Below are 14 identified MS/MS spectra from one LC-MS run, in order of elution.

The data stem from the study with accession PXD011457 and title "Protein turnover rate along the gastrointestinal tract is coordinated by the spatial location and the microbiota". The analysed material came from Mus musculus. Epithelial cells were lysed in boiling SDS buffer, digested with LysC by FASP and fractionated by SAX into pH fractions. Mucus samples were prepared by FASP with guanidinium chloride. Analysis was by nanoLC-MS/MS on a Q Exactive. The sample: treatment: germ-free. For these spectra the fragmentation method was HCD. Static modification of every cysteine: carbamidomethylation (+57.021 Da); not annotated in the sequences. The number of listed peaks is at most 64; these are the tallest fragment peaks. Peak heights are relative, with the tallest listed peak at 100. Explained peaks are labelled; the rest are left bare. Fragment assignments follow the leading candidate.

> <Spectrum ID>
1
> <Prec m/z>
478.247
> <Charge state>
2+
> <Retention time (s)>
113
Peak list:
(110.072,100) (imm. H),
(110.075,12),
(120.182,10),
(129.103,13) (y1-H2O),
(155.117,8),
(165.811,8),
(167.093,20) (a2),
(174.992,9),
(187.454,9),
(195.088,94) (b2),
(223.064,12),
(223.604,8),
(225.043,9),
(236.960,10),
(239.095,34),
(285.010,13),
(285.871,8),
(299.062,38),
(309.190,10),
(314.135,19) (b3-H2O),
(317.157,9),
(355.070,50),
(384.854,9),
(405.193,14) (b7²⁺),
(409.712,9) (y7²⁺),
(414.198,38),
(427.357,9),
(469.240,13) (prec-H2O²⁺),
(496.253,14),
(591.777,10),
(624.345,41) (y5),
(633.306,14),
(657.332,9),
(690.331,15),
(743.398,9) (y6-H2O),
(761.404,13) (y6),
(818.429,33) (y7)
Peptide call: HGHFSSRK
Conf.: 0.99
Observed mass: 954.479 Da

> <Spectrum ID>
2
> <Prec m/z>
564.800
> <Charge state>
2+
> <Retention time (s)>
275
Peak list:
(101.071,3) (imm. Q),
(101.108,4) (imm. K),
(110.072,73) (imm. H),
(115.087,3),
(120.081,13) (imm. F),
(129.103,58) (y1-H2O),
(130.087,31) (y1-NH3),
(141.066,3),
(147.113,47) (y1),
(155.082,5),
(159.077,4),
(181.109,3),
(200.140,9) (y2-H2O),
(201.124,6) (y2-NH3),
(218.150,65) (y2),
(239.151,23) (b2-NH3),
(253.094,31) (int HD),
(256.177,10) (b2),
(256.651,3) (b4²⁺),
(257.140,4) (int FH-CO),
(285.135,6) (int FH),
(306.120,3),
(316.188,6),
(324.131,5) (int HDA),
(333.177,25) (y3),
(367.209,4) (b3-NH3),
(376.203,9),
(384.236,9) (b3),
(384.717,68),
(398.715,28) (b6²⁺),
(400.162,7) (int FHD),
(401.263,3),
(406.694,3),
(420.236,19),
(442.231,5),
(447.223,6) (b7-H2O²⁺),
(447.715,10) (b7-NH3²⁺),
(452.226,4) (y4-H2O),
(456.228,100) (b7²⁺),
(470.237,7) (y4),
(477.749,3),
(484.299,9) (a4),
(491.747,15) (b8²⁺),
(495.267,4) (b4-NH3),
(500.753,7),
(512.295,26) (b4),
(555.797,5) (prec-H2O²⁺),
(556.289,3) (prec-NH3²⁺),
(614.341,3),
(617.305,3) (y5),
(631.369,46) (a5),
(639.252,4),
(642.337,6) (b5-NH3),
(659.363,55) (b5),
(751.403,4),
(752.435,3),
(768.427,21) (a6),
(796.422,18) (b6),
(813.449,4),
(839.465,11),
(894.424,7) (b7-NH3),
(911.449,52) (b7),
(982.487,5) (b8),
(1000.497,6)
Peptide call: VRQQFHDAK
Conf.: 0.99
Observed mass: 1127.585 Da

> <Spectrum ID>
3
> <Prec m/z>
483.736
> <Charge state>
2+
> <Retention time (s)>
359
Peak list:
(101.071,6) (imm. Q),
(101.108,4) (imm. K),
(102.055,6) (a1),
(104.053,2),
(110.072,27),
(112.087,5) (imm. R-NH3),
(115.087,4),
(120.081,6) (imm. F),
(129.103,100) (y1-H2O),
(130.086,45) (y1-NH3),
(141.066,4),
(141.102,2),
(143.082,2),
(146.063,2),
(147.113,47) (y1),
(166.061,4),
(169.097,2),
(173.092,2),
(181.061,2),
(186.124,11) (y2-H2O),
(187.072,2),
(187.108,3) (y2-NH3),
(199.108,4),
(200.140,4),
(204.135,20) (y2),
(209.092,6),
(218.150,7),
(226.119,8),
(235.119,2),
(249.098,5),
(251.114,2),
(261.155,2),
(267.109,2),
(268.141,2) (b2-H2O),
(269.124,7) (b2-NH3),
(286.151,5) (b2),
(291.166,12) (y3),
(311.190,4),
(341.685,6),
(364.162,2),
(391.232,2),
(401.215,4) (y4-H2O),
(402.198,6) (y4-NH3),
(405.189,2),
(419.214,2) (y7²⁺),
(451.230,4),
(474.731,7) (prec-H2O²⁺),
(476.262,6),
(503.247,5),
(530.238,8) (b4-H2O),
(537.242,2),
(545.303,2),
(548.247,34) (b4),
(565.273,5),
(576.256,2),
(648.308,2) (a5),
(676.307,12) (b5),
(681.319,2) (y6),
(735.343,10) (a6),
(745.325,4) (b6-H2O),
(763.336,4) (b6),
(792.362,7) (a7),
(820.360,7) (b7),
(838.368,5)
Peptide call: ERFDQSGK
Conf.: 0.99
Observed mass: 965.457 Da

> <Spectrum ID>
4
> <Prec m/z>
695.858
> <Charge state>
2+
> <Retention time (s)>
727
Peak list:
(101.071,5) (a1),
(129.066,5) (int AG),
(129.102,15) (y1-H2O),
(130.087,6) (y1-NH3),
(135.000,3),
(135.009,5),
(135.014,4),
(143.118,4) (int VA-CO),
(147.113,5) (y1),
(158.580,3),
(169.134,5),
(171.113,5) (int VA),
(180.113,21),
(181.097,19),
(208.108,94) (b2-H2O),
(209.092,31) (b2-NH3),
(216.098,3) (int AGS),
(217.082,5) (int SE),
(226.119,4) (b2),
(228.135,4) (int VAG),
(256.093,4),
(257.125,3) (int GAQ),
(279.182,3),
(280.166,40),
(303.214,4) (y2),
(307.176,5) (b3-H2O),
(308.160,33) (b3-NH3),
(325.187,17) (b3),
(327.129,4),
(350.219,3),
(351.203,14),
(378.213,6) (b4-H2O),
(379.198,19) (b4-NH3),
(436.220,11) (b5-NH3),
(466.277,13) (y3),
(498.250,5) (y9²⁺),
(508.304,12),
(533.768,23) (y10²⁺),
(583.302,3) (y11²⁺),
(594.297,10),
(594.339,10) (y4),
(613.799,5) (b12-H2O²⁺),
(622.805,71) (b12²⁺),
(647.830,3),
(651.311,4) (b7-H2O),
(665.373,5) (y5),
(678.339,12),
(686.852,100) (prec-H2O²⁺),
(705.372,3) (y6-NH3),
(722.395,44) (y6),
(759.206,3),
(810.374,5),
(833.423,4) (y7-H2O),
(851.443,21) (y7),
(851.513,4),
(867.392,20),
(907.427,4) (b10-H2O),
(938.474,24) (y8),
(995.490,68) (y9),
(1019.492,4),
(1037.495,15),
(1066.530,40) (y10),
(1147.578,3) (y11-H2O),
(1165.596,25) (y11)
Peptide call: QPVAGSEGAQYRK
Conf.: 0.99
Observed mass: 1389.701 Da

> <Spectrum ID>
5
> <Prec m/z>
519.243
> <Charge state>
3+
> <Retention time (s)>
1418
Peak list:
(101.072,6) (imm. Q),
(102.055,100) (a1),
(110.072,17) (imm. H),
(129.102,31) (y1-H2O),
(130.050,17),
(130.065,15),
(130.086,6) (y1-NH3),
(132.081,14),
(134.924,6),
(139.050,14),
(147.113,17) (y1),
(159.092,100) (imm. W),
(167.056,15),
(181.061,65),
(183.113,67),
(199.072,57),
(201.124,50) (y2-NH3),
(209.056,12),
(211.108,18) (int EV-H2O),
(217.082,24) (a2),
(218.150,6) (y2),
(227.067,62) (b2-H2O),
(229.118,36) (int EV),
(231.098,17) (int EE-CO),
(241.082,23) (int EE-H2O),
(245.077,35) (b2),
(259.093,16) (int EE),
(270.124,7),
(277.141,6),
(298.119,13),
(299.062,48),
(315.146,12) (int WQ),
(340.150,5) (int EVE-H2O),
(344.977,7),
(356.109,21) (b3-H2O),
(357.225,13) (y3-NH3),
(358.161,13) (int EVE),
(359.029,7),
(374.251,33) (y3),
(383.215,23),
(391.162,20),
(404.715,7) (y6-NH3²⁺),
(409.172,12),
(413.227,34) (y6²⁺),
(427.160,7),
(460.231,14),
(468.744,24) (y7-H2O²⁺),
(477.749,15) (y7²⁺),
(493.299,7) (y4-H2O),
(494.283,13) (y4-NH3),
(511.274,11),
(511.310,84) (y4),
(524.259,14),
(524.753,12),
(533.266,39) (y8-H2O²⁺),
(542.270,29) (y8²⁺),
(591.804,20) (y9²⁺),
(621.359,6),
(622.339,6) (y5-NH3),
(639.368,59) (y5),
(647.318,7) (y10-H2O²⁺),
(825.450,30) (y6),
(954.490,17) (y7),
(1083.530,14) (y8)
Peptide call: EDEVEEWQHRAK
Conf.: 0.99
Observed mass: 1554.707 Da

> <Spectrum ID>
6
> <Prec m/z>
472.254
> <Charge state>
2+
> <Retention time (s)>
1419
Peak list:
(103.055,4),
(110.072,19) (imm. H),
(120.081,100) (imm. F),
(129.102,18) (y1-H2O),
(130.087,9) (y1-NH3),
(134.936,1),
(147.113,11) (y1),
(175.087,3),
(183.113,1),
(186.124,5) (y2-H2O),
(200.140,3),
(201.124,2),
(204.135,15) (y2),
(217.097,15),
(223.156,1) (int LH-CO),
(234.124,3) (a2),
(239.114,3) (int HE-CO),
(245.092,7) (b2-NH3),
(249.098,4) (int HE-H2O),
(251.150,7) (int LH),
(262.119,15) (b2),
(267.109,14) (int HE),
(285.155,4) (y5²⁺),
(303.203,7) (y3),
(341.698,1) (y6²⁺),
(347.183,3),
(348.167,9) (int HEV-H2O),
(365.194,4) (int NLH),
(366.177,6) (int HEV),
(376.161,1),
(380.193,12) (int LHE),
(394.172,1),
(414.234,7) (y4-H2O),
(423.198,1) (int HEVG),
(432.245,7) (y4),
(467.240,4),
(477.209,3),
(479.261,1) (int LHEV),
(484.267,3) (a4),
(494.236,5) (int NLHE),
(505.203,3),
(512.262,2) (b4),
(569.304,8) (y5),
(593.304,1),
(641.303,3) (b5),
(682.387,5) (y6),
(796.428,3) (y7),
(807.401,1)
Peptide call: FNLHEVGK
Conf.: 0.99
Observed mass: 942.493 Da

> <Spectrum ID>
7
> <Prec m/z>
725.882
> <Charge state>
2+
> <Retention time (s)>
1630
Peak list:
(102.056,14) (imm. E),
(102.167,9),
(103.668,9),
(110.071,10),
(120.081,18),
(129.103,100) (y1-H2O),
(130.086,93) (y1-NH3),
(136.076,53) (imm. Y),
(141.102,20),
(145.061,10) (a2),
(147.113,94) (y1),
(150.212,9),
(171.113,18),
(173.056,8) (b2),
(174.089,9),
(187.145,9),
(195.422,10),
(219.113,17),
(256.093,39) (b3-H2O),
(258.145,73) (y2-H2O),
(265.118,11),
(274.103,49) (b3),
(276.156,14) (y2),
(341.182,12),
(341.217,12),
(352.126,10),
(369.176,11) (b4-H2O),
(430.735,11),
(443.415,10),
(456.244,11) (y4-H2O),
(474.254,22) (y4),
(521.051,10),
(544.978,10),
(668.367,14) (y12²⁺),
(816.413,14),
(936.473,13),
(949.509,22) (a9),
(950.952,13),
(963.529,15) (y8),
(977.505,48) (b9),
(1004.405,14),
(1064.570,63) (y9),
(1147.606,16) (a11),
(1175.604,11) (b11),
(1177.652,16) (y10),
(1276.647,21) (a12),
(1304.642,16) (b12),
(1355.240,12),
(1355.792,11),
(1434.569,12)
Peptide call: DGTITVRYAPTEK
Conf.: 0.99
Observed mass: 1449.749 Da

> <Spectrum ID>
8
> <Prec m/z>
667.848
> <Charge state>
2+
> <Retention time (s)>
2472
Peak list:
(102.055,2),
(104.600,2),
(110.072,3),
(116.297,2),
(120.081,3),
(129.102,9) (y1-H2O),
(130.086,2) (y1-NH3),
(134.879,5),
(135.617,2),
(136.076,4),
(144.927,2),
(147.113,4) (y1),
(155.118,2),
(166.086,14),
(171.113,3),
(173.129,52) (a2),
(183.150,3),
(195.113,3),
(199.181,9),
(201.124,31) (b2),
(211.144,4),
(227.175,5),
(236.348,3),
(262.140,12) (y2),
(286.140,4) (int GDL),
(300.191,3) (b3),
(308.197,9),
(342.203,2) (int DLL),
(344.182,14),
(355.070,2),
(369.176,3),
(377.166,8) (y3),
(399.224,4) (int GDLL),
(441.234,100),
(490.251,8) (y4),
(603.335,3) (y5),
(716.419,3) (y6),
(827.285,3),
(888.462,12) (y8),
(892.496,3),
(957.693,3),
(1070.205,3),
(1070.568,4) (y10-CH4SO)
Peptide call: TVVM(+15.99)GDLLIDDK
Conf.: 0.99
Observed mass: 1333.681 Da

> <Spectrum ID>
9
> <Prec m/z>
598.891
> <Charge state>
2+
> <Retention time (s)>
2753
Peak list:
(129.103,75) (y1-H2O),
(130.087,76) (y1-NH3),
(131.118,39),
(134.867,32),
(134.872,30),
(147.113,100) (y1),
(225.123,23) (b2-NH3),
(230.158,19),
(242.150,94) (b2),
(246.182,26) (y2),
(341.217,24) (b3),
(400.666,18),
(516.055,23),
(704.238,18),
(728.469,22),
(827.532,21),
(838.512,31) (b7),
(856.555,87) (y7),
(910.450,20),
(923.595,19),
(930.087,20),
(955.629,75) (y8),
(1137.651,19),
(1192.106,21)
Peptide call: LQVLLRDIVK
Conf.: 0.99
Observed mass: 1195.767 Da

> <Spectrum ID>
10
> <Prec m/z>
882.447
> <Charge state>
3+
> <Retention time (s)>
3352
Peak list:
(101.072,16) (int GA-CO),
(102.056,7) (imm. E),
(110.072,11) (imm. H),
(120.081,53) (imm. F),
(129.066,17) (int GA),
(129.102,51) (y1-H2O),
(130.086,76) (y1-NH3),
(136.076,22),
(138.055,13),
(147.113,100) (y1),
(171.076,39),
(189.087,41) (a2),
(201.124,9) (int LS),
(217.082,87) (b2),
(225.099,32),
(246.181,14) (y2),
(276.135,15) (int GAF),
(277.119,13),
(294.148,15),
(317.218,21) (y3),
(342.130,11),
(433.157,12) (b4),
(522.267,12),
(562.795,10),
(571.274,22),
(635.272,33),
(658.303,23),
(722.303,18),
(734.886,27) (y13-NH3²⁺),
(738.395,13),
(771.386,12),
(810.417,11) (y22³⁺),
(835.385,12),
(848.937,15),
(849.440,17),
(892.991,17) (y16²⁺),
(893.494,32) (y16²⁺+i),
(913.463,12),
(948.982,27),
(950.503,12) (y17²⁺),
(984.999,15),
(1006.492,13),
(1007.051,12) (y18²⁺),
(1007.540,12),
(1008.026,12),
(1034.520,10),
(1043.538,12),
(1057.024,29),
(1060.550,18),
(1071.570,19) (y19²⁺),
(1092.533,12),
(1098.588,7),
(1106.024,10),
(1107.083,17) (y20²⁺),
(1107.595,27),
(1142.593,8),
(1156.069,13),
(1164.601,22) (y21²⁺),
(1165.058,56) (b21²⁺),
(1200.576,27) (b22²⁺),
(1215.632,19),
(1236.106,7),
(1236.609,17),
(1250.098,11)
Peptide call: TDTDAELDLVSRLSREHGAFDAVK
Conf.: 0.90
Observed mass: 2644.319 Da

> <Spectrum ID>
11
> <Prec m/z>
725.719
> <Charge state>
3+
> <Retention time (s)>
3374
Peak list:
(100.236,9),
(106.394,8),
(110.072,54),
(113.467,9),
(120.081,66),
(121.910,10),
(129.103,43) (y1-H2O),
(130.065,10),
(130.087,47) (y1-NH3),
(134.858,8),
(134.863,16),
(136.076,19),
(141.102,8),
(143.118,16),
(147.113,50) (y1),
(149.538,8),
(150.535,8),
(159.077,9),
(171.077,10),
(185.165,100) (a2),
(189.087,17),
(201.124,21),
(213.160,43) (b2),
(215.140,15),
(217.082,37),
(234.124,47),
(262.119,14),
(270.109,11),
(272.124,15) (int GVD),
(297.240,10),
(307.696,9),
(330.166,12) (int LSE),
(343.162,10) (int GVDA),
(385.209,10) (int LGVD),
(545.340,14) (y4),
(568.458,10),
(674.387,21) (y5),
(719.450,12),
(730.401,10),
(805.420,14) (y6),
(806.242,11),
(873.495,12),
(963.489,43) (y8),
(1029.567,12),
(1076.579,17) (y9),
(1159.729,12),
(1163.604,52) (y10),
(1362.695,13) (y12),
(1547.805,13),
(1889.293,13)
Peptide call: VLSELGVDAQSLSAMEIREK
Conf.: 0.90
Observed mass: 2174.135 Da

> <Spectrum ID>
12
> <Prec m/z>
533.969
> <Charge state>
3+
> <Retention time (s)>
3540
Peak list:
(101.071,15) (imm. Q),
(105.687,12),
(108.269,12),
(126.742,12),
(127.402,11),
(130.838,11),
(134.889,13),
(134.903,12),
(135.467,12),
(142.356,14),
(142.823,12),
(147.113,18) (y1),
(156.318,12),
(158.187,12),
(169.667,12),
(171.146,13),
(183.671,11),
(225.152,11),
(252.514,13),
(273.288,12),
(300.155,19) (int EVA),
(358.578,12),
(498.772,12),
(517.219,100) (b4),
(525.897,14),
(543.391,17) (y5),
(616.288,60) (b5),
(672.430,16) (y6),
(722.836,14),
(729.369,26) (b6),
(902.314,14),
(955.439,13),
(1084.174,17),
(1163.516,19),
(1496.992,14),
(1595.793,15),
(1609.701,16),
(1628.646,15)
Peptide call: NRMDVLAQEVALLK
Conf.: 0.90
Observed mass: 1598.885 Da

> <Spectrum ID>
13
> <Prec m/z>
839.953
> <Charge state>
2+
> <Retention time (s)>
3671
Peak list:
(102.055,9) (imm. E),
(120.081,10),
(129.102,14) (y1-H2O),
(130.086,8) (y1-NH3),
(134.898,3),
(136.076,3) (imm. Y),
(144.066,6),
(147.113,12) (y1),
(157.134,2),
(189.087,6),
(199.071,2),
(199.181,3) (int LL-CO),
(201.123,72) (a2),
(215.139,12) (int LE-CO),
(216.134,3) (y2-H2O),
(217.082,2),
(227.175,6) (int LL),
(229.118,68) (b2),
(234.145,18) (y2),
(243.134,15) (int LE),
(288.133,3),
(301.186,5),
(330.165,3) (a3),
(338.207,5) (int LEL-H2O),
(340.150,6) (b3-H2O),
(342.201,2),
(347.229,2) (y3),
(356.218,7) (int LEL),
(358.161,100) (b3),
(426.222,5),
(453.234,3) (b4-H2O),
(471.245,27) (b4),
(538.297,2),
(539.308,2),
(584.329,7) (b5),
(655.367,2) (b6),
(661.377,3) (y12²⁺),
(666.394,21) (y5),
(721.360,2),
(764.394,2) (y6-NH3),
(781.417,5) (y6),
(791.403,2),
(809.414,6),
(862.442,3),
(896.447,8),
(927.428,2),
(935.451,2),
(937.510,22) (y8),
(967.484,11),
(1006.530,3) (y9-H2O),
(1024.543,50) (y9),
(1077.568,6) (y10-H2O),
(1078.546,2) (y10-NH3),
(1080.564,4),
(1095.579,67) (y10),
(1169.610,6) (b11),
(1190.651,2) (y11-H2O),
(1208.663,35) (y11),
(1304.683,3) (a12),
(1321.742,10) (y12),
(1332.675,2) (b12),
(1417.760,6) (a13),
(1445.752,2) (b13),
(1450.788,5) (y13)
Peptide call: DLELLASGVDRYISK
Conf.: 0.99
Observed mass: 1677.891 Da

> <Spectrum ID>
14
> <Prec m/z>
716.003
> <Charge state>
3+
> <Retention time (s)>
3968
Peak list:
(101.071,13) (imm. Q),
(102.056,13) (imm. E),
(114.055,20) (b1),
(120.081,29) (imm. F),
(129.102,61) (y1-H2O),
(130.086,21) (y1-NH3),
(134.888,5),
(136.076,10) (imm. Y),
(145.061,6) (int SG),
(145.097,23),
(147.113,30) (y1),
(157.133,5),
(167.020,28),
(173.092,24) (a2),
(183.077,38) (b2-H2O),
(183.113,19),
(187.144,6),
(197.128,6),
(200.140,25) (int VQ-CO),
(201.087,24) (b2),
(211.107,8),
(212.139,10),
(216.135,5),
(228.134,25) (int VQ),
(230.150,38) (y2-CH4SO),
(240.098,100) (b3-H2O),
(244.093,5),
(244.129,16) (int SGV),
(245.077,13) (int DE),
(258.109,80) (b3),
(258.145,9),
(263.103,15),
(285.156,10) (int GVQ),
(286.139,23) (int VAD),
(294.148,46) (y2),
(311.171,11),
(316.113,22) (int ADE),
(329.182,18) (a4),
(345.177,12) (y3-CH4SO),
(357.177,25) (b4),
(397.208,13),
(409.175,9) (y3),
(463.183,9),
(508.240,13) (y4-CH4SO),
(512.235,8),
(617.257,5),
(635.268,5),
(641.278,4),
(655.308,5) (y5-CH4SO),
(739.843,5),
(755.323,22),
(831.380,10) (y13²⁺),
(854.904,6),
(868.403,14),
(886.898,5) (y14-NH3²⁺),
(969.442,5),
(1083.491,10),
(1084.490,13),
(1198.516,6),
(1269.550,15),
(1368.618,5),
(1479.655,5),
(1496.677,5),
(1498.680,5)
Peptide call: (+42.01)-ASGVQVADEVCRIFYDM(+15.99)K
Conf.: 0.90
Observed mass: 2144.987 Da
Likely interfering peptide: TAFDEAIAELDTLNEDSYK/3 at m/z 715.67, with y3 397.208, y4 512.235, b6 635.268, y5 641.278, y6 755.323, y7 868.403